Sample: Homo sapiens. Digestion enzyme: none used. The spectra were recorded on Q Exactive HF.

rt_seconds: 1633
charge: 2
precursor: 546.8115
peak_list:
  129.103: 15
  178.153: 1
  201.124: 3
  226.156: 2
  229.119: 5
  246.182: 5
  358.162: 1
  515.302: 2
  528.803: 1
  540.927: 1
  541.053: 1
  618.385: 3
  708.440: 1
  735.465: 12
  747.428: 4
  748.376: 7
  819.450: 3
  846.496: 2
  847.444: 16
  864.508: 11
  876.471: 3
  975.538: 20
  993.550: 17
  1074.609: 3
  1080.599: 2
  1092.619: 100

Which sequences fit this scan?
VEEPRHVKV (99%)

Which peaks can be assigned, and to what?
201.124 is a2, 229.119 is b2, 246.182 is y2, 358.162 is b3, 618.385 is int. PRHVK, 735.465 is y6, 748.376 is b6, 819.450 is a7, 846.496 is y7-H2O, 847.444 is b7, 864.508 is y7, 975.538 is b8, 993.550 is y8, 1092.619 is precursor

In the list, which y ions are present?
y2, y6, y7 and y8.

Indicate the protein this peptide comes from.
Disks large homolog 5 (DLG5, Q8TDM6), residues 1345 to 1353.

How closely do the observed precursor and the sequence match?
Theoretical m/z = 546.8116, thus error = -0.3 ppm.

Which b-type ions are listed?
b2, b3, b6, b7 and b8.